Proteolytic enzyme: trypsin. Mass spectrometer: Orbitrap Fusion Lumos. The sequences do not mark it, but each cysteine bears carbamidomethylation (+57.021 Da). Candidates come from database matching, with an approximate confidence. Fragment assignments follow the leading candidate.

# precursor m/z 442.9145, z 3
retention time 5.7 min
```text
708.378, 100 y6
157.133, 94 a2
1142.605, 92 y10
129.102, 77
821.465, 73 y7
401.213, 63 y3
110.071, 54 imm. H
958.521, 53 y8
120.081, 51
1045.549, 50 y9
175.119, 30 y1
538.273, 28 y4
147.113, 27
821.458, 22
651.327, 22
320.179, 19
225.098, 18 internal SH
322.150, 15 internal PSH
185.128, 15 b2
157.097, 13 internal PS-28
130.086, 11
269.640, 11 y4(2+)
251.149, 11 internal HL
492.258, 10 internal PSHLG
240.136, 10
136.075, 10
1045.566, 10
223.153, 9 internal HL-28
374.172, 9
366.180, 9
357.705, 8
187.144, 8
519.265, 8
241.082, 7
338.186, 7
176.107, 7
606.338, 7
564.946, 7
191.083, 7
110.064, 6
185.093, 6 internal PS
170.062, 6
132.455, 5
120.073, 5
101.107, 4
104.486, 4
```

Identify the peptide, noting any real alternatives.
ALPSHLGLHPER
Confidence: very strong
Runners-up: n/a

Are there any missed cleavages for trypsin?
The peptide contains none.

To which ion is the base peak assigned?
mz=708.378; ion=y6; description=the last 6 residues (GLHPER), charge 1+

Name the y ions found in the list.
y1, y3, y4, y6, y7, y8, y9 and y10.